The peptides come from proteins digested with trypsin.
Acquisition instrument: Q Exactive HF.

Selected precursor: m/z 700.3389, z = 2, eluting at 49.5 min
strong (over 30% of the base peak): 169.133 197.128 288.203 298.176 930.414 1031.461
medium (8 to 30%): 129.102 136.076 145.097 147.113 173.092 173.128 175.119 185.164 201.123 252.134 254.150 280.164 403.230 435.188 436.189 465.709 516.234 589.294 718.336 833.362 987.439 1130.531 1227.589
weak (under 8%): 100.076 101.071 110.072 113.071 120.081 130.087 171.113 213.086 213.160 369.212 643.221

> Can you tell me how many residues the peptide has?
It has 13 residues.

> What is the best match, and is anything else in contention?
{"ATPVTPDEADDIR": "99%"}

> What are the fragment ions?
175.119 → y1+
288.203 → y2+
403.230 → y3+
589.294 → y5+
718.336 → y6+
833.362 → y7+
930.414 → y8+
465.709 → y8++
1031.461 → y9+
516.234 → y9++
1130.531 → y10+
1227.589 → y11+
173.092 → b2+
369.212 → b4+
252.134 → b3-H2O+
145.097 → a2+
169.133 → int(PV-CO)
173.128 → int(VT-CO)
197.128 → int(PV)
201.123 → int(VT)
213.086 → int(PD)
280.164 → int(TPV-H2O)
298.176 → int(TPV)
643.221 → int(PDEADD)

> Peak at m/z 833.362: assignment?
The annotation at m/z 833.362 is y7+, which stands for the last 7 residues (DEADDIR), charge 1+.